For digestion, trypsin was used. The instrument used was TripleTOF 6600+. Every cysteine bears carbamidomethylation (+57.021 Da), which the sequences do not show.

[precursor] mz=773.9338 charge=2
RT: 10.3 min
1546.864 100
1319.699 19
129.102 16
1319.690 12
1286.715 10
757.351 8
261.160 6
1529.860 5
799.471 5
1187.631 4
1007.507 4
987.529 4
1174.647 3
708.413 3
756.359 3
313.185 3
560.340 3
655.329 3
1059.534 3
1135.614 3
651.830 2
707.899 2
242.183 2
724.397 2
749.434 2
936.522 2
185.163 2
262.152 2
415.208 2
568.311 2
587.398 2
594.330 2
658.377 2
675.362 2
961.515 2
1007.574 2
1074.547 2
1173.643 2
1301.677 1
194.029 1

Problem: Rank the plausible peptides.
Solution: VKPSKGQFDSVLKN - 99%

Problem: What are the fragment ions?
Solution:
m/z 261.16: y2
m/z 313.19: KPS internal
m/z 560.34: y5
m/z 568.31: y10 2+
m/z 651.83: y12-NH3 2+
m/z 675.36: y6
m/z 707.90: b13 2+
m/z 708.41: b7-NH3
m/z 724.40: y13 2+
m/z 987.53: b9
m/z 1007.51: y9
m/z 1074.55: b10
m/z 1135.61: y10
m/z 1173.64: b11
m/z 1286.72: b12
m/z 1301.68: y12-H2O
m/z 1319.70: y12
m/z 1546.86: precursor

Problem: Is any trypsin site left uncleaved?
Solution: The missed-cleavage count is 2, with no cut after K5 and K13.